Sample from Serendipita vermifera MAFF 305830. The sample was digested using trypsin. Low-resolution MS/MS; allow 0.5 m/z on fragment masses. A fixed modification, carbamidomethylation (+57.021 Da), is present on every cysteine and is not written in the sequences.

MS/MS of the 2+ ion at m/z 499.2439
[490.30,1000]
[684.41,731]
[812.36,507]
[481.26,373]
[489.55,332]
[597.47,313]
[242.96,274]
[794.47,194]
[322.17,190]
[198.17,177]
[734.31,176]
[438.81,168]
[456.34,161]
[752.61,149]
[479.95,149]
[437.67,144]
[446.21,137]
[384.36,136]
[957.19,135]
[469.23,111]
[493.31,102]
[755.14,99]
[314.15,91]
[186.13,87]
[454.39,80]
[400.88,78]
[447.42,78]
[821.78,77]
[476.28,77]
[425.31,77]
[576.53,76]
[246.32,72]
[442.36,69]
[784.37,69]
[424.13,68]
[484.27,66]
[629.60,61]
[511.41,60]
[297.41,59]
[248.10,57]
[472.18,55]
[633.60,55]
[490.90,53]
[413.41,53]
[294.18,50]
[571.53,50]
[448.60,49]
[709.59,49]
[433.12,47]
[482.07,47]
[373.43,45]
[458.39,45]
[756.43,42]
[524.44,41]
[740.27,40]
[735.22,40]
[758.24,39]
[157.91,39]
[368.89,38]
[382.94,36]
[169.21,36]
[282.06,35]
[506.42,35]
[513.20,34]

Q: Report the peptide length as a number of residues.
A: 10 residues long.

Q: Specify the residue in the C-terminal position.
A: It is arginine (R).

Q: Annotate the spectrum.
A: 186.13 = b2, 242.96 = b3, 314.15 = b4, 322.17 = y2, 469.23 = y3, 490.30 = prec-H2O(2+), 597.47 = y5, 684.41 = y6, 755.14 = y7, 794.47 = y8-H2O, 812.36 = y8

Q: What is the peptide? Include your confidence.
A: NAGASGAFFR, 99%